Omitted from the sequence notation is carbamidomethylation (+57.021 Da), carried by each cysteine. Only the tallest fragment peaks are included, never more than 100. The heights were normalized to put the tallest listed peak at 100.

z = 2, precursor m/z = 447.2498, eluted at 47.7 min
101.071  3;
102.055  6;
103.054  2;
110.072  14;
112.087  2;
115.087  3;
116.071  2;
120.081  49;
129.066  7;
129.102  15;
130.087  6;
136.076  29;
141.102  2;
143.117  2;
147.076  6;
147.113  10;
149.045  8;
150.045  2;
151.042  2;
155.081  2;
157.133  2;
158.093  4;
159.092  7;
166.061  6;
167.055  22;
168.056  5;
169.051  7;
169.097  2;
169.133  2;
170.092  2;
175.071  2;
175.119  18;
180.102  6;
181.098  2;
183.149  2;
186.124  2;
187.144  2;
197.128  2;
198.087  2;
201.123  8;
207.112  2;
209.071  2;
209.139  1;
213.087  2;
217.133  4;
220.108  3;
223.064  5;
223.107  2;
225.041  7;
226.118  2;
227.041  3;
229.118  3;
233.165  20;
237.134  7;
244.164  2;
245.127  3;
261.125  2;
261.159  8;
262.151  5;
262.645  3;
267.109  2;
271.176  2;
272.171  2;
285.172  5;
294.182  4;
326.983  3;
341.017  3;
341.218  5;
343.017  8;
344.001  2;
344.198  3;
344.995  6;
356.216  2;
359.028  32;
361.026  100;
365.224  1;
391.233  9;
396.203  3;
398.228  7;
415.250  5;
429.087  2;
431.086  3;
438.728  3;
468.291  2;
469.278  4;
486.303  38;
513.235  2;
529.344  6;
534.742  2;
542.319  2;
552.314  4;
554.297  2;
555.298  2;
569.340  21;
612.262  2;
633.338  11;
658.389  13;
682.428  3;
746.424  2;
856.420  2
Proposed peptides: {"FLM[Oxidation]PTIR": "very high"}
Elemental formula: C41H68N10O10S; Theoretical neutral mass: 892.4841 Da; Precursor mass error: +1.1 ppm; Matched intensity: 28%; Bond coverage: 4 of 6; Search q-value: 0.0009; Neutral mass: 892.485 Da
Peak identities:
m/z 175.119: y1+
m/z 486.303: y4+
m/z 633.338: y5+
m/z 746.424: y6+
m/z 261.159: b2+
m/z 158.093: y1-NH3+
m/z 271.176: y2-NH3+
m/z 468.291: y4-H2O+
m/z 469.278: y4-NH3+
m/z 569.340: y5-CH4SO+
m/z 682.428: y6-CH4SO+
m/z 344.198: b3-CH4SO+
m/z 233.165: a2+
m/z 415.250: precursor-CH4SO++
m/z 112.087: imm R-NH3
m/z 120.081: imm F

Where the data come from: Cleaved with trypsin. Spectra from Q Exactive HF, fragmentation method HCD.